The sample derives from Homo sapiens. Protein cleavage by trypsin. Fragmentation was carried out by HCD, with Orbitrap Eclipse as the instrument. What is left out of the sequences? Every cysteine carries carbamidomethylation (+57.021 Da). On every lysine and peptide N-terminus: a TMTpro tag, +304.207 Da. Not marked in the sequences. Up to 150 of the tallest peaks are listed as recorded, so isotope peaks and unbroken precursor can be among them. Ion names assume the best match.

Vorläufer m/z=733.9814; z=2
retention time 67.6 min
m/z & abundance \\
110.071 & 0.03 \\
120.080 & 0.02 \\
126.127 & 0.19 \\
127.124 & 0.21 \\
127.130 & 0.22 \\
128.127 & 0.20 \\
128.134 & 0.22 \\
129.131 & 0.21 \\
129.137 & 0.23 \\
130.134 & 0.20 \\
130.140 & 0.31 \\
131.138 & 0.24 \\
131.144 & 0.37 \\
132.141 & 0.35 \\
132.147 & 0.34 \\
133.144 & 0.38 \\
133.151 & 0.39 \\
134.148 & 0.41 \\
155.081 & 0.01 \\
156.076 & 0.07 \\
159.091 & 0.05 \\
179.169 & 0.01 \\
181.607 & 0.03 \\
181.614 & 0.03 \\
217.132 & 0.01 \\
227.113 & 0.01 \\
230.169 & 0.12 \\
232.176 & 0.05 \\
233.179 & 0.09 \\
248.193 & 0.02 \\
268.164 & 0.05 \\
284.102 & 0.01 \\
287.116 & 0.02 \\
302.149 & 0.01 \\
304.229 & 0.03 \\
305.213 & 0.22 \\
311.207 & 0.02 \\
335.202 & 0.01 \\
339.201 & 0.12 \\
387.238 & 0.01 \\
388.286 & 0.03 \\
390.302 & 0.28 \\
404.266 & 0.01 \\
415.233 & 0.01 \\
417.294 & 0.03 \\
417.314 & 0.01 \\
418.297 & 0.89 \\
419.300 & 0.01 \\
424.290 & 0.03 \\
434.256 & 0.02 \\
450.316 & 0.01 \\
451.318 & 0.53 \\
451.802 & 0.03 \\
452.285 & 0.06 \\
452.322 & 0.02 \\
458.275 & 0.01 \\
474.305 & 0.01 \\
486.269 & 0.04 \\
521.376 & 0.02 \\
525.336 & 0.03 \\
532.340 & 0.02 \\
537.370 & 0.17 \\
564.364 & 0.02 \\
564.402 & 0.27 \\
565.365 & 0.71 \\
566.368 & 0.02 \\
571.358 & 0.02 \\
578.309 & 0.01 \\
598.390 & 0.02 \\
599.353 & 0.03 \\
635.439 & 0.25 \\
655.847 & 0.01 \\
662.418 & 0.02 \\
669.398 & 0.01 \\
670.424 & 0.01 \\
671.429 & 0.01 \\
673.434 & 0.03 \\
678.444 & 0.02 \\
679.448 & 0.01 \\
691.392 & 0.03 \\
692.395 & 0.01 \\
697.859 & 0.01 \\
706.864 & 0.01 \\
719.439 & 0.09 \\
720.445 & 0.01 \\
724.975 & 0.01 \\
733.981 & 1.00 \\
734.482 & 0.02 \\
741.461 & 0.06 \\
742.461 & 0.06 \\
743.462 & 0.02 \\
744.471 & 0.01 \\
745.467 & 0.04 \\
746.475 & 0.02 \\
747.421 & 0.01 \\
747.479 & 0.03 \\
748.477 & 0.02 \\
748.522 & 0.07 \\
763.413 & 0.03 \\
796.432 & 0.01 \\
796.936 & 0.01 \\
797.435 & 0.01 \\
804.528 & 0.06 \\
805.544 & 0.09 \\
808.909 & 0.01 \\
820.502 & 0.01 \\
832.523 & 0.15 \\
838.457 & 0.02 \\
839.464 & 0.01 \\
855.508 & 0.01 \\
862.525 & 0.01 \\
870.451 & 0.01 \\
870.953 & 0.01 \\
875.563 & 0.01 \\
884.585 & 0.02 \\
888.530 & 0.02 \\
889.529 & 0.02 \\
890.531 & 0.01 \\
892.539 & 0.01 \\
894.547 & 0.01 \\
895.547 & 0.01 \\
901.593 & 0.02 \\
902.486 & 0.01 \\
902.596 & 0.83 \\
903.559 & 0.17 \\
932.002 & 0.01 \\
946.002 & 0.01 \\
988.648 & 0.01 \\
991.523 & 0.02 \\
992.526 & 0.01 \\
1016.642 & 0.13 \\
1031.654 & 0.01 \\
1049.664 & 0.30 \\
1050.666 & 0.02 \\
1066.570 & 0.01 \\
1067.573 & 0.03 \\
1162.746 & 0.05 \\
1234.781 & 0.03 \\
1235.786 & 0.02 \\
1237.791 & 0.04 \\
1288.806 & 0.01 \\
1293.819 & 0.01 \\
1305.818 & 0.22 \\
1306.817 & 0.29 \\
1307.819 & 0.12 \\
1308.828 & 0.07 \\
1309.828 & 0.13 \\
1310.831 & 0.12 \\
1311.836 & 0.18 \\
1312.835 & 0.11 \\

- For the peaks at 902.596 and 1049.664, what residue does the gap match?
  The spacing comes out at 147.068. That corresponds to phenylalanine (F), residue mass 147.068.

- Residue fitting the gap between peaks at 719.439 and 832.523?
  Taking the difference yields 113.084, in agreement with leucine or isoleucine (L/I), residue mass 113.084.

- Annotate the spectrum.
  * 451.318 = y1+
* 564.402 = y2+
* 635.439 = y3+
* 748.522 = y4+
* 805.544 = y5+
* 902.596 = y6+
* 451.802 = y6++
* 1049.664 = y7+
* 525.336 = y7++
* 418.297 = b1+
* 565.365 = b2+
* 662.418 = b3+
* 719.439 = b4+
* 832.523 = b5+
* 903.559 = b6+
* 1016.642 = b7+
* 390.302 = a1+
* 537.370 = a2+
* 804.528 = a5+
* 875.563 = a6+
* 988.648 = a7+
* 724.975 = parent-H2O++
* 733.981 = parent++
* 155.081 = internal PG
* 268.164 = internal PGL
* 302.149 = internal FPG
* 339.201 = internal PGLA
* 415.233 = internal FPGL
* 452.285 = internal PGLAI
* 120.080 = imm. F
* 305.213 = cleaved tag
* 126.127 = reporter
* 127.124 = reporter
* 127.130 = reporter
* 128.127 = reporter
* 128.134 = reporter
* 129.131 = reporter
* 129.137 = reporter
* 130.134 = reporter
* 130.140 = reporter
* 131.138 = reporter
* 131.144 = reporter
* 132.141 = reporter
* 132.147 = reporter
* 133.144 = reporter
* 133.151 = reporter
* 134.148 = reporter
* 419.300 = b1+ iso1
* 452.322 = y1+ iso1
* 566.368 = b2+ iso1
* 720.445 = b4+ iso1
* 734.482 = parent++ iso1
* 1050.666 = y7+ iso1

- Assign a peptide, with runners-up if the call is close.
  LFPGLAIK, probability 99%

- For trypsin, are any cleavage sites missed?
  No missed cleavages.

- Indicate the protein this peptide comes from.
  Kinesin-like protein KIF2C (KIF2C, Q99661), residues 11 to 18.

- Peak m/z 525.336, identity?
  The identity of the m/z 525.336 peak is y7++: the last 7 residues (FPGLAIK), charge 2+.